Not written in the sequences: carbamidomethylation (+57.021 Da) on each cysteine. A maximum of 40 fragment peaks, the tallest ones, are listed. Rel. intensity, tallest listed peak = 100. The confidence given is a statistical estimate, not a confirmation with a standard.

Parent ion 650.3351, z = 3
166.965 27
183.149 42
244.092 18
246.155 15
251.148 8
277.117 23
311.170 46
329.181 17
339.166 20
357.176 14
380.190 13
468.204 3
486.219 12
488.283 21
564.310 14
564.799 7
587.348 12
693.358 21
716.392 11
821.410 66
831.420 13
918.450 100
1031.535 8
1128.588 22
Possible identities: {"LHELAEQPISDEVLEAR": "firm, 99%"}
Mass error: -3.4 ppm
Intensity explained: 60%
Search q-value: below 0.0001
Organism: Pseudomonas putida
Measured neutral mass: 1947.983 Da
What each peak is:
y2: 246.155
b2: 251.148
b3: 380.190
y4: 488.283
b5: 564.310
y10++: 564.799
y5: 587.348
b6: 693.358
y6: 716.392
b7: 821.410
y7: 831.420
b8: 918.450
b9: 1031.535
y10: 1128.588

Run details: The sample is from Pseudomonas putida KT2440. Conditions of this sample: strain: PaW85 (KT2440 isogenic); material: whole cells; genotype: wild type; medium: M9 glucose + casamino acids; time: mid-log phase. Enzymatic digestion was performed using trypsin. The measurements were made on LTQ Orbitrap XL.